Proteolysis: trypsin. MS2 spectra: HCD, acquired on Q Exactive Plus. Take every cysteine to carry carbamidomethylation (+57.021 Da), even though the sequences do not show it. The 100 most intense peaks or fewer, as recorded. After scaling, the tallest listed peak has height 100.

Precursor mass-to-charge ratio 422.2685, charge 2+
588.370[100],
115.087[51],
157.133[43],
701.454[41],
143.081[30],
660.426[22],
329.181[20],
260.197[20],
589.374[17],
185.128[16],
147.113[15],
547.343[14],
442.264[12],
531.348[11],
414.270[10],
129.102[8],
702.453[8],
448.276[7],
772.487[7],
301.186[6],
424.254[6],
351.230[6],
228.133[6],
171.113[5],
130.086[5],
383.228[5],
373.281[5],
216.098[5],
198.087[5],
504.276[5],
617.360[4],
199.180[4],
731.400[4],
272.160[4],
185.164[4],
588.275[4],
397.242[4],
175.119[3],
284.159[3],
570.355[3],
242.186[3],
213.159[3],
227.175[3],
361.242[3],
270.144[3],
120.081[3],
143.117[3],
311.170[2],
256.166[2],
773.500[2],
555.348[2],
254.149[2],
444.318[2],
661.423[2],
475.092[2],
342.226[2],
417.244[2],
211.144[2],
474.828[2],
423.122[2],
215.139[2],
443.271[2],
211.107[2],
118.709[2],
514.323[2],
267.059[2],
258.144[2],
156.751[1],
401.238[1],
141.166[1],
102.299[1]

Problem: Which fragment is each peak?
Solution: 147.113 y1, 260.197 y2, 373.281 y3, 444.318 y4, 531.348 y5, 588.370 y6, 701.454 y7, 351.230 y7++, 772.487 y8, 143.081 b2, 256.166 b3, 129.102 y1-H2O, 130.086 y1-NH3, 242.186 y2-H2O, 514.323 y5-NH3, 570.355 y6-H2O, 342.226 y7-H2O++, 115.087 a2, 143.117 internal IG-CO, 157.133 internal AI-CO, 171.113 internal IG, 185.128 internal AI, 198.087 internal GSA-H2O, 199.180 internal LL-CO, 216.098 internal GSA, 227.175 internal LL, 254.149 internal SAL-H2O, 258.144 internal IGS, 272.160 internal SAL, 329.181 internal AIGS, 589.374 y6 M+1, 702.453 y7 M+1

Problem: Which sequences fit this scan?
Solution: AAIGSALLK
Match confidence: very strong

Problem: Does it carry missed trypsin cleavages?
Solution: There are none.

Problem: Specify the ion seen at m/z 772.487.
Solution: m/z: 772.487 | Ion: y8 | Description: the last 8 residues (AIGSALLK), charge 1+

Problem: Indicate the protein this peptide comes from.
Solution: Long-chain-fatty-acid--CoA ligase (AXG93_960s1340, A0A176VG60), residues 129 to 137.